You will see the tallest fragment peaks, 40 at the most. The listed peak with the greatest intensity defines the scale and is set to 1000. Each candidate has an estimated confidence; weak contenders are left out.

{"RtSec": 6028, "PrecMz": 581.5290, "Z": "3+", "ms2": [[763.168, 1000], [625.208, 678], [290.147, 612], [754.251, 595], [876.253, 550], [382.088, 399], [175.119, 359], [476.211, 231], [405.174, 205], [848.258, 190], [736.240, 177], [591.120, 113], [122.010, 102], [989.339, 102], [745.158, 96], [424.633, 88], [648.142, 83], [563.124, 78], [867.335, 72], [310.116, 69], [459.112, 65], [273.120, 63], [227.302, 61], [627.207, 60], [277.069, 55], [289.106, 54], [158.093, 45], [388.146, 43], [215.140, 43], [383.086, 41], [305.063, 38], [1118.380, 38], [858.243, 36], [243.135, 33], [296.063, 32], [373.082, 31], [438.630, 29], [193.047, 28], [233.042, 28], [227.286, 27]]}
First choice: [Delta:H(2)C(2)]-EC[Methylthio]C[Methylthio]HGDLLEC[Methylthio]ADDR
Estimated probability: 0.90
Modifications: an acetaldehyde adduct on the N-terminus, methylthio (MMTS) blocking on C2, methylthio (MMTS) blocking on C3 and methylthio (MMTS) blocking on C10 | Bond coverage: 11 of 13 | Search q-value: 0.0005 | Order not shown by the fragments: E1-C2, C3-H4
Labelled peaks: 158.093 y1-NH3, 175.119 y1, 215.140 internal LE-CO, 243.135 internal LE, 273.120 y2-NH3, 277.069 a2, 290.147 y2, 296.063 b4²⁺, 305.063 b2, 310.116 internal HGD, 373.082 b6-H2O²⁺, 382.088 b6²⁺, 388.146 y3-NH3, 405.174 y3, 438.630 b7²⁺, 459.112 internal C[Methylthio]HGD, 476.211 y4, 563.124 a4, 591.120 b4, 625.208 y5, 648.142 b5, 736.240 y6-H2O, 745.158 b6-H2O, 754.251 y6, 763.168 b6, 848.258 a7, 858.243 b7-H2O, 867.335 y7, 876.253 b7, 989.339 b8, 1118.380 b9

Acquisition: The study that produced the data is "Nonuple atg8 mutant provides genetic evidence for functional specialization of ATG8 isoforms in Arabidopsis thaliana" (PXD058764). The sample comes from Arabidopsis thaliana. Protease: trypsin. Which instrument and fragmentation? Orbitrap Exploris 480 and HCD.